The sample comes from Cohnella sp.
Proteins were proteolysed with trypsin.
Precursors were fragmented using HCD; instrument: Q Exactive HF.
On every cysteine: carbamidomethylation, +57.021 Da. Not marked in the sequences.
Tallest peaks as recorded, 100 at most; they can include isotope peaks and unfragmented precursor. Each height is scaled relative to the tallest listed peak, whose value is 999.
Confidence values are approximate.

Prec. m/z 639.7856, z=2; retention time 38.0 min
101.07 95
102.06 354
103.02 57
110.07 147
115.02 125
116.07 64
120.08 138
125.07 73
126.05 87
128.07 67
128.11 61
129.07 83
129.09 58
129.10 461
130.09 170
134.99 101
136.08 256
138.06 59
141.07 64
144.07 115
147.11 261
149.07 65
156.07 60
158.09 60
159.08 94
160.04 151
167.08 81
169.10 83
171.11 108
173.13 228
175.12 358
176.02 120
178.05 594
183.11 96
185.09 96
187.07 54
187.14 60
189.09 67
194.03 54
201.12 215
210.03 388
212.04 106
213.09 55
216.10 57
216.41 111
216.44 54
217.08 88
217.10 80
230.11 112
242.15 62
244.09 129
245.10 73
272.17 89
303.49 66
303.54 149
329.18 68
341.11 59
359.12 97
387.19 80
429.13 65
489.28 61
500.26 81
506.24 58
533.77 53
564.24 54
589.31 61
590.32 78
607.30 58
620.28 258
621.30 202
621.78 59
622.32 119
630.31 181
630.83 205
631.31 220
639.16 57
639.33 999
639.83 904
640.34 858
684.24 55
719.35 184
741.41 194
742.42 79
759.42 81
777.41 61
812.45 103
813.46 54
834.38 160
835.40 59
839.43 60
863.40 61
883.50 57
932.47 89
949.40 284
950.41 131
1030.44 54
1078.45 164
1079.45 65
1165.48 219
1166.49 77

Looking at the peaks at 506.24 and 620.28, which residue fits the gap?
Taking the difference yields 114.04, in agreement with asparagine (N), residue mass 114.04.

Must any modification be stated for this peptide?
None to report.

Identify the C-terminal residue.
R, arginine.

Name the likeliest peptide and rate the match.
LSEDDVNEAMR, 99%

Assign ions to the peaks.
175.12,y1 +R
506.24,y4 +EAM
620.28,y5 +N
719.35,y6 +V
834.38,y7 +D
949.40,y8 +D
1078.45,y9 +E
1165.48,y10 +S
201.12,b2 +LS
158.09,y1-NH3
183.11,b2-H2O
173.13,a2
102.06,imm(E)
950.41,y8 M+1
1079.45,y9 M+1
1166.49,y10 M+1

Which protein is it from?
Signal recognition particle protein (ffh, A0ABT6THC9, Cohnella hashimotonis), residues 23 to 33.

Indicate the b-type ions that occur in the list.
b2.

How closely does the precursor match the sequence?
That is an error of +0.7 ppm, since the calculated m/z is 639.7852.